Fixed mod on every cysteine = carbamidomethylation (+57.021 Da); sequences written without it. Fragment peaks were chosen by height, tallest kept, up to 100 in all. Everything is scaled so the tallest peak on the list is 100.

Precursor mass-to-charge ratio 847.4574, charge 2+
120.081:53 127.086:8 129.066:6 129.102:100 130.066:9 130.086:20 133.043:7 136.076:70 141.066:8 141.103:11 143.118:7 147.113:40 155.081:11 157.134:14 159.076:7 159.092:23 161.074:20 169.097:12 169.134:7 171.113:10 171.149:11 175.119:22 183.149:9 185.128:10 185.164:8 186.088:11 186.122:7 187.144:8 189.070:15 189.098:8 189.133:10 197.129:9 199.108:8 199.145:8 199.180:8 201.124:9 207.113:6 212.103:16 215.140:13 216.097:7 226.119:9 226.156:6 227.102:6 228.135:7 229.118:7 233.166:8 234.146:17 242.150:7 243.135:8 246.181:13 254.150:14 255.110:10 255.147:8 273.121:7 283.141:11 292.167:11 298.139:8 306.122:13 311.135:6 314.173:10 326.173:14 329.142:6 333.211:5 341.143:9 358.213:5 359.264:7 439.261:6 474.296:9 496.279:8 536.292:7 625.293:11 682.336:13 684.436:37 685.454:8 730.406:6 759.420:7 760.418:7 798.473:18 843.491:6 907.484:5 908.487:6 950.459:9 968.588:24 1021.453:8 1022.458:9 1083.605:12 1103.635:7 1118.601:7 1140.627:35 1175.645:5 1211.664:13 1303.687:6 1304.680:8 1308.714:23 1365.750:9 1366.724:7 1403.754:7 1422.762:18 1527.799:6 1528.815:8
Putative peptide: GTIGGPAGDGLNPLDIVK, 99%
Mods: none
Chemical formula: C74H124N20O25
Monoisotopic mass: 1692.9046 Da
Matched intensity: 38%
Backbone bonds with an ion: 14 of 17
Residues the ladder does not order: G1-T2, G10-L11, P13-L14
What each peak is: [(129.102, "y1-H2O"), (130.086, "y1-NH3"), (141.066, "b2-H2O"), (147.113, "y1"), (159.076, "b2"), (212.103, "internal GGP"), (226.119, "internal GPA"), (228.135, "internal IGG"), (246.181, "y2"), (254.150, "b3-H2O"), (283.141, "internal GGPA"), (326.173, "internal PLD"), (359.264, "y3"), (474.296, "y4"), (684.436, "y6"), (759.420, "y16-H2O^2"), (798.473, "y7"), (968.588, "y9"), (1083.605, "y10"), (1140.627, "y11"), (1211.664, "y12"), (1308.714, "y13"), (1365.750, "y14"), (1422.762, "y15")]

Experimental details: The enzyme used for digestion was trypsin. MS2 spectra: HCD, acquired on Q Exactive HF.